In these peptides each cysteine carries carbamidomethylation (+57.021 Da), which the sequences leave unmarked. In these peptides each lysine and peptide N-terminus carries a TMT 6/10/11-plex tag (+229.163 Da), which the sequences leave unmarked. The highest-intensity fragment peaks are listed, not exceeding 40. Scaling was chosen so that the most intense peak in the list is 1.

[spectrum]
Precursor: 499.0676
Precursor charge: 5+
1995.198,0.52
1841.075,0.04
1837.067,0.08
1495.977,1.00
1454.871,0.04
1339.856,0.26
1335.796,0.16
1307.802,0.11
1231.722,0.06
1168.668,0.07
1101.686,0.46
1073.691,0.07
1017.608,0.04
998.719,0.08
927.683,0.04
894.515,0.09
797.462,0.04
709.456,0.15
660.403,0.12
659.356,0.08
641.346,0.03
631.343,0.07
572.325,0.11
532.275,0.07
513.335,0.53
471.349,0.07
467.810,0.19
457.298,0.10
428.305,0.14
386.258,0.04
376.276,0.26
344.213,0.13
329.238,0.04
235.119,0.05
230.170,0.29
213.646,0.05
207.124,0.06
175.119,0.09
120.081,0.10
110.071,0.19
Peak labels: 376.276 -> y1 +K, 513.335 -> y2 +H, 709.456 -> y4 +PV, 1168.668 -> y8, 344.213 -> b1 +N, 457.298 -> b2 +L, 572.325 -> b3 +D, 659.356 -> b4 +S, 641.346 -> b4-H2O, 110.071 -> immonium H, 120.081 -> immonium F, 230.170 -> cleaved tag
Interpretation: NLDSLGNEHNPFSQPVHK
Probability: 0.90
Theoretical neutral mass: 2490.3021 Da
Intensity explained: 33%
Bonds covered: 8 of 17
Protein's organism: Homo sapiens
Observed mass: 2490.302 Da
Order not fixed by the main ion series: L5-N10, P11-Q14, P15-V16

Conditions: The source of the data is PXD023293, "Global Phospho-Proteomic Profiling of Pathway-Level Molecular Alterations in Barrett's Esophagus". In terms of species, the sample is from Homo sapiens. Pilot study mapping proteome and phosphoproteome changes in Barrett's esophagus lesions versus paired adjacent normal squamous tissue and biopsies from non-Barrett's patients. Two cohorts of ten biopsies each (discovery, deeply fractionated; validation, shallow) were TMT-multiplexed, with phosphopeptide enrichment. The sample: material: esophageal biopsy; multiplexed: Barrett's esophagus, paired adjacent normal and non-Barrett's control biopsies. The protease used was trypsin. Recorded on Q Exactive HF-X. Peaks come from MaxQuant's processed lists, in which most multiply charged fragments are given as 1+.